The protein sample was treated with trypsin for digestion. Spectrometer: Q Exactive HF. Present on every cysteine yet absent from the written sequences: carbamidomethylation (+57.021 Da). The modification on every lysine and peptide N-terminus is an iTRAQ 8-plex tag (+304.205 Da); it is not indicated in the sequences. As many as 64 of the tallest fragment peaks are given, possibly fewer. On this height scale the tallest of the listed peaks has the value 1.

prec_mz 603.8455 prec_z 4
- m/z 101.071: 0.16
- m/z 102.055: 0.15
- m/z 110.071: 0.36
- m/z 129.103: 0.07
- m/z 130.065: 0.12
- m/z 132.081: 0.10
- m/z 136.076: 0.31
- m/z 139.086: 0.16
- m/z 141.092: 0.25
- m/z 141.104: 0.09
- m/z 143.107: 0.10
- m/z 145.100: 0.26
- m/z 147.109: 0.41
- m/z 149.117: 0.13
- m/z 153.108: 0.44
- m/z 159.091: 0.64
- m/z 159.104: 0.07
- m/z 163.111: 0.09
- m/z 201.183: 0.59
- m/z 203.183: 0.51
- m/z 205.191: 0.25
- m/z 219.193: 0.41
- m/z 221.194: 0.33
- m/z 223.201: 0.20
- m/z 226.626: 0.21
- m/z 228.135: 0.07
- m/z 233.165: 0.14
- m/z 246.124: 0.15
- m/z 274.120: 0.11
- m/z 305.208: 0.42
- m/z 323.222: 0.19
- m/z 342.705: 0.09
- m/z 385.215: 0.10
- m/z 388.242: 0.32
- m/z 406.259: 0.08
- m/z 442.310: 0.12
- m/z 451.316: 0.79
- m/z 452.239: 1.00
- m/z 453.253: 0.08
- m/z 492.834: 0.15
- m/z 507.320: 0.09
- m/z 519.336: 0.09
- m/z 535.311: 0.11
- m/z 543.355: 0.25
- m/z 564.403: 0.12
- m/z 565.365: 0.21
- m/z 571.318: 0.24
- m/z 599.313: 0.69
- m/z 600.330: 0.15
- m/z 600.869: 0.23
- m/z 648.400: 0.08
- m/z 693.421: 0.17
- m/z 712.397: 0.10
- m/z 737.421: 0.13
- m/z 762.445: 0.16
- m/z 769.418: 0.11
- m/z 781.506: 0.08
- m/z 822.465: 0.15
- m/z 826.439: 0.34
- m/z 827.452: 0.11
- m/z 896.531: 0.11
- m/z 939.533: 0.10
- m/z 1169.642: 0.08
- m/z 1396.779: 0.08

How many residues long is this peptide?
It contains 13 residues.

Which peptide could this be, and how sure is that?
1. M(ox)FIGGLSWDTTKK: 0.99

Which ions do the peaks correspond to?
imm W 159.091, tag ion 305.208, y2++ 442.310, y1 451.316, y3++ 492.834, b2-CH4SO 535.311, y4++ 543.355, a2 571.318, b2 599.313, y5++ 600.869, b3-CH4SO 648.400, b3 712.397, y7++ 737.421, b5-CH4SO 762.445, b4 769.418, b5 826.439

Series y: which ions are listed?
y1, y2, y3, y4, y5 and y7.

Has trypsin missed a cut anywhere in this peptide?
Missed cleavages: 1; C-terminal to K12.

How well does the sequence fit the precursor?
The mass error is -5.0 ppm, as the calculated m/z is 603.8485.